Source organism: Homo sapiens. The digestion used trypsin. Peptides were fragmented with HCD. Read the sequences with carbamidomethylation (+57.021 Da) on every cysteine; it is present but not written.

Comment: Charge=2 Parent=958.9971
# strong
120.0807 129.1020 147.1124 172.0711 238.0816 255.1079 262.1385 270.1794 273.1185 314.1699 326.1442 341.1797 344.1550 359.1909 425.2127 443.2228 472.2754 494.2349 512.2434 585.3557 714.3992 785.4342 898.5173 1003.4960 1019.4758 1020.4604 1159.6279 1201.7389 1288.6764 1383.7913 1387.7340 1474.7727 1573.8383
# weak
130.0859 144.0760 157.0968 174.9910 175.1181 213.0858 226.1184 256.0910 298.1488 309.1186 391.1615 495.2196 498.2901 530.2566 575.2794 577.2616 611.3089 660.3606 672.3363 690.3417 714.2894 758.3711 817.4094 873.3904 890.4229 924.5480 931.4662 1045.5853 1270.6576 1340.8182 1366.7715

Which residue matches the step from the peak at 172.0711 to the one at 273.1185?
The residue matching the gap of 101.0474 is threonine (T), residue mass 101.0477.

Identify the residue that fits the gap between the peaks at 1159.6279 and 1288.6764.
That is a gap of 129.0485, so it matches glutamate (E) (residue mass 129.0426).

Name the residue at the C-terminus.
K (lysine).

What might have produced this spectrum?
(carb)-QTAVSVENFIAELLPDK
How sure: 99%

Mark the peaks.
imm F	120.0807
y1-H2O	129.1020
y1-NH3	130.0859
a1	144.0760
y1	147.1124
b1	172.0711
internal PD	213.0858
b2-H2O	255.1079
b2-NH3	256.0910
y2	262.1385
b2	273.1185
internal IAE	314.1699
b3-H2O	326.1442
y3-H2O	341.1797
b3	344.1550
y3	359.1909
internal ENF	391.1615
b4-H2O	425.2127
b4	443.2228
y4	472.2754
b5-H2O	512.2434
b5	530.2566
y5	585.3557
b6-H2O	611.3089
y6	714.3992
b7	758.3711
y7	785.4342
y8	898.5173
b9	1019.4758
y9	1045.5853
y10	1159.6279
y11-H2O	1270.6576
y11	1288.6764
y12	1387.7340
y13	1474.7727
y14	1573.8383

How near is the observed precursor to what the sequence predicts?
The m/z should be 959.0018 in theory, so the error is -4.9 ppm.

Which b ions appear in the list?
b1, b2, b3, b4, b5, b7 and b9.